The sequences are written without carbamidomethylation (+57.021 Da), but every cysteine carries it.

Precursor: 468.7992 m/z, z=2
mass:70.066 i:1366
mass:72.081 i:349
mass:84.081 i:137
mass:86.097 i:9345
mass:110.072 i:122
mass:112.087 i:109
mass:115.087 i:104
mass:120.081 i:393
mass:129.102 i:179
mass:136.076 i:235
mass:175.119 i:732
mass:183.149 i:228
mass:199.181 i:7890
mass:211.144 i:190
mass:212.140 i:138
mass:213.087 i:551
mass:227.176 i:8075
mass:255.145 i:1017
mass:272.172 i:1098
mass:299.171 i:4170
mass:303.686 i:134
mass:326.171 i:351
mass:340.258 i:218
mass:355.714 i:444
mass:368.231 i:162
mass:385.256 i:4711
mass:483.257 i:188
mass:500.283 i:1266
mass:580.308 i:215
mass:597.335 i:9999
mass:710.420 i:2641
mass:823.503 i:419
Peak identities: y1 +R (175.119); y2 +P (272.172); y3 +I (385.256); y4 +D (500.283); y5 +P (597.335); y5++ (299.171); y6 +L (710.420); y6++ (355.714); y7 +L (823.503); b2 +LL (227.176); b3 +L (340.258); y2-NH3 (255.145); y3-NH3 (368.231); y4-NH3 (483.257); y5-NH3 (580.308); a2 (199.181); int(LP-CO) (183.149); int(LP) (211.144); int(PD) (213.087); int(LPD) (326.171); P immonium (70.066); L/I immonium (86.097); R-NH3 immonium (112.087)
Candidate sequences: {"LLLPDIPR": 0.99}
Mods: none
Chemical formula: C44H77N11O11
Theoretical neutral mass: 935.5804 Da
Mass error: +3.7 ppm
Stretches of unproven order: none

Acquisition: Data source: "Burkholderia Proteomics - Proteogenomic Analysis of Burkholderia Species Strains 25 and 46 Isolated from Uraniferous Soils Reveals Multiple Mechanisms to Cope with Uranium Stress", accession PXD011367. In terms of species, the sample is from Burkholderia sp. H5.7(2011). Enzymatic digestion was performed using trypsin. Instrument = Q Exactive.